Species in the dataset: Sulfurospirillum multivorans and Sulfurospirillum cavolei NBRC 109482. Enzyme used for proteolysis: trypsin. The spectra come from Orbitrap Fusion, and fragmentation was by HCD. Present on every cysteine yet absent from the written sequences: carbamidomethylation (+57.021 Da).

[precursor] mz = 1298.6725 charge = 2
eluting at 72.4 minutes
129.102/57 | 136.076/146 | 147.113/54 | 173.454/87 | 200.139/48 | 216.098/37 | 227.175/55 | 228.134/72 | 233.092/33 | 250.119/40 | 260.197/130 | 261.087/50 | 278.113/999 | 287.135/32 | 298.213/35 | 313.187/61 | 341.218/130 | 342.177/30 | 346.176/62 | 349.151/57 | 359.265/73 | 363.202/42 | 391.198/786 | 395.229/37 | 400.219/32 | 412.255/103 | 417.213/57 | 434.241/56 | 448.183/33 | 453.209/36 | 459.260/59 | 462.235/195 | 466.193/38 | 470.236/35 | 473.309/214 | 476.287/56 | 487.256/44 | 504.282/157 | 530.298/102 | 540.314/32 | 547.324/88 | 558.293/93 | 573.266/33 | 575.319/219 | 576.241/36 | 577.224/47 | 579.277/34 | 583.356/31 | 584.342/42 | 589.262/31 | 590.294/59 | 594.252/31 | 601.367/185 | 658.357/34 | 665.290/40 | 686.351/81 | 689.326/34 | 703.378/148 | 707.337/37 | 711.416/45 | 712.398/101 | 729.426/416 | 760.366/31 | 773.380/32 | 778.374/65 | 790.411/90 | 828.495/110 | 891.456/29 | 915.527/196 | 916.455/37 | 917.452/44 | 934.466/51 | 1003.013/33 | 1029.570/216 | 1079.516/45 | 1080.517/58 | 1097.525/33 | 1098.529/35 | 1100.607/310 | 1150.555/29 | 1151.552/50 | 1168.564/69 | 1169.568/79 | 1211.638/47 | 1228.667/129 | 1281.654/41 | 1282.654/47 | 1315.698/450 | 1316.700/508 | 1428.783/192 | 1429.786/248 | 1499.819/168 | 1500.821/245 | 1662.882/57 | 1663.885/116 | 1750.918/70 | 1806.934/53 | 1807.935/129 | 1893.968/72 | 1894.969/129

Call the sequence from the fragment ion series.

Given a precursor m/z of 1298.6725 and a charge of 2+, the neutral mass equals 2595.330 Da.

y series read C-terminus first; origin at water plus a proton (19.018):
y1 147.113: +128.095 = K
y2 260.197: +113.084 = L/I
y3 359.265: +99.068 = V
y4 473.309: +114.044 = N
y5 601.367: +128.058 = Q
y6 729.426: +128.059 = Q
y7 828.495: +99.069 = V
y8 915.527: +87.032 = S
y9 1029.570: +114.043 = N
y10 1100.607: +71.037 = A
y11 1228.667: +128.060 = Q
y12 1315.698: +87.031 = S
y13 1428.783: +113.085 = L/I
y14 1499.819: +71.036 = A
y15 1662.882: +163.063 = Y
y17 1806.934: +144.052 = a gap (could be G + S, in either order)
y18 1893.968: +87.034 = S
Step from the last y ion to MH+: 702.37 = residues left unassigned

b ladder as read from the N-terminus, with a proton (1.007) as the base:
b2 278.113: +277.106 = a gap (could be N + Y, in either order)
b3 391.198: +113.085 = L/I
b4 504.282: +113.084 = L/I
b5 575.319: +71.037 = A
b6 703.378: +128.059 = Q
b7 790.411: +87.033 = S
b9 934.466: +144.055 = a gap (could be G + S, in either order)
b10 1097.525: +163.059 = Y
b11 1168.564: +71.039 = A
b12 1281.654: +113.090 = L/I

That gives (277.106 Da)LLAQS(144.055 Da)YALSQANSVQQNVLK; these steps do not settle the rest. Leu and Ile weigh the same, so both are written L.

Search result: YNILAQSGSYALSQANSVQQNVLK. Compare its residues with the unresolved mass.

- YN: calculated 277.106, observed 277.106
- GS: calculated 144.053, observed 144.055
Total: 2595.329 Da calculated, 2595.330 Da from the precursor.

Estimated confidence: 99%
Assigned peaks: 129.102 -> y1-H2O, 136.076 -> imm. Y, 147.113 -> y1, 200.139 -> int(NI-CO), 216.098 -> int(QS), 227.175 -> int(IL), 228.134 -> int(NI), 250.119 -> a2, 260.197 -> y2, 261.087 -> b2-NH3, 278.113 -> b2, 287.135 -> int(AQS), 298.213 -> int(ILA), 313.187 -> int(LAQ), 341.218 -> int(NIL), 342.177 -> int(QNV), 359.265 -> y3, 363.202 -> a3, 391.198 -> b3, 400.219 -> int(LAQS), 412.255 -> int(NILA), 470.236 -> int(VQQN), 473.309 -> y4, 476.287 -> a4, 487.256 -> b4-NH3, 504.282 -> b4, 547.324 -> a5, 558.293 -> b5-NH3, 575.319 -> b5, 584.342 -> y5-NH3, 601.367 -> y5, 658.357 -> y12²⁺, 686.351 -> b6-NH3, 703.378 -> b6, 712.398 -> y6-NH3, 729.426 -> y6, 773.380 -> b7-NH3, 790.411 -> b7, 828.495 -> y7, 915.527 -> y8, 916.455 -> b9-H2O, 934.466 -> b9, 1003.013 -> y19-NH3²⁺, 1029.570 -> y9, 1079.516 -> b10-H2O, 1080.517 -> b10-H2O M+1, 1097.525 -> b10, 1098.529 -> b10 M+1, 1100.607 -> y10, 1150.555 -> b11-H2O, 1168.564 -> b11, 1169.568 -> b11 M+1, 1211.638 -> y11-NH3, 1228.667 -> y11, 1281.654 -> b12, 1282.654 -> b12 M+1, 1315.698 -> y12, 1316.700 -> y12 M+1, 1428.783 -> y13, 1429.786 -> y13 M+1, 1499.819 -> y14, 1500.821 -> y14 M+1, 1662.882 -> y15, 1806.934 -> y17, 1893.968 -> y18, 1894.969 -> y18 M+1